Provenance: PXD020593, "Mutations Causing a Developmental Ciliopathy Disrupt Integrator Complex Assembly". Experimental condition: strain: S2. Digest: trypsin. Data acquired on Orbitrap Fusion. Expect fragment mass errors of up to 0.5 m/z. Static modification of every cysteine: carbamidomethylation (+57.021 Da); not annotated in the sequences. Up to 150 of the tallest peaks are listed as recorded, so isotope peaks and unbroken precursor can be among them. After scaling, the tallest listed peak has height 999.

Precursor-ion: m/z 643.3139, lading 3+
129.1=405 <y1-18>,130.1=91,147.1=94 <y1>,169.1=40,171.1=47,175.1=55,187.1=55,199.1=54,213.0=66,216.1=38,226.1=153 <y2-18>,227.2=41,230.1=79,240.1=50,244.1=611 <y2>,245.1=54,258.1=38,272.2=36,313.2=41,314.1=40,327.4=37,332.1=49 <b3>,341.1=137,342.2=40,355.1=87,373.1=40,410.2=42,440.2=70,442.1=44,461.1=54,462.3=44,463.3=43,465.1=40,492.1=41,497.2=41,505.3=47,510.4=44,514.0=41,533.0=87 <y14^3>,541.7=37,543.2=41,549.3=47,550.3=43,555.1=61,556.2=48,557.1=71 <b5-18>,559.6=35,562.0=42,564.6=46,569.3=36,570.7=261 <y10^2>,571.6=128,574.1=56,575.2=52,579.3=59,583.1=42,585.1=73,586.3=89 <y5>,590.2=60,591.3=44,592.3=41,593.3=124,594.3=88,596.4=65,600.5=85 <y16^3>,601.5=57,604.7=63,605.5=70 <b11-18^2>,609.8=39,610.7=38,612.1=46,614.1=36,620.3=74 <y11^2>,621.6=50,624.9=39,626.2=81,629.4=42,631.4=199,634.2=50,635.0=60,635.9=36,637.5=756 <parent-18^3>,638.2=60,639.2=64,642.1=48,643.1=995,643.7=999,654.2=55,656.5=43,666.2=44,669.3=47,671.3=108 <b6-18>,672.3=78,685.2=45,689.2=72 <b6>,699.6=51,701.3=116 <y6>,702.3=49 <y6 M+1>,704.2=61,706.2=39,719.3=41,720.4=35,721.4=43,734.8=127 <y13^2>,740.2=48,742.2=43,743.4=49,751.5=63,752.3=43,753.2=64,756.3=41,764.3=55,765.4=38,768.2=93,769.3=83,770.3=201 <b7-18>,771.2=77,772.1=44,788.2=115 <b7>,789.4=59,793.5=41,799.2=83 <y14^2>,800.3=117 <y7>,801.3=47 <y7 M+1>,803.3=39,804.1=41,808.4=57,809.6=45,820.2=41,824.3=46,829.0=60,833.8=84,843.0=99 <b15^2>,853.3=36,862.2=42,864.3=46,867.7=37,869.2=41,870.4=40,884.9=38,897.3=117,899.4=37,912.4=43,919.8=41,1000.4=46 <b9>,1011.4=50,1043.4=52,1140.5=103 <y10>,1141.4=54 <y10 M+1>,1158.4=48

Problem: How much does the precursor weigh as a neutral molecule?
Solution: 1926.920 Da [(m/z − 1.00728) × 3].

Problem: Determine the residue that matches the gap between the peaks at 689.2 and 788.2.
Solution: gap=99.0; residue=valine (V); residue mass=99.1

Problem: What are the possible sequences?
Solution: ESDKDNVPDKVDNVEPK
Match probability: 0.99